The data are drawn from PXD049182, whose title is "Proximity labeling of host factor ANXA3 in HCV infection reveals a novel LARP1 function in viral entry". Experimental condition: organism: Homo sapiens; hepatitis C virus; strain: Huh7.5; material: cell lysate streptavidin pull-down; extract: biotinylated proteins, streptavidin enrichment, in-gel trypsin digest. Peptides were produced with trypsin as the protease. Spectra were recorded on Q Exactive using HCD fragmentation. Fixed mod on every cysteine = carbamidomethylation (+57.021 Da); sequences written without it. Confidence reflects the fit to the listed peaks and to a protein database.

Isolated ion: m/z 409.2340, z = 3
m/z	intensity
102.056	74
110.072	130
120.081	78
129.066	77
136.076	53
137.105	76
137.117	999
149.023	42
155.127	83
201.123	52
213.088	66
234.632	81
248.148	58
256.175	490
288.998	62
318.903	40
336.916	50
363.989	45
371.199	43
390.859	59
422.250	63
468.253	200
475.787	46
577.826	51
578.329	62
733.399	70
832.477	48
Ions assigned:
mz,ion
155.13,y1
256.18,y2
371.20,y3
468.25,y4
234.63,y4^2
733.40,y6
832.48,y7
577.83,y10^2
129.07,b2
137.12,y1-18
475.79,y8-18^2
422.25,int GEK(+8)V
102.06,Imm-E
578.33,y10^2 iso1
Match: AGEK(+8)VEK(+8)PDTK(+8) - 0.99
Formula: C33[13C]18H88N8[15N]6O19; Mass error: +2.1 ppm; Explained intensity: 75%; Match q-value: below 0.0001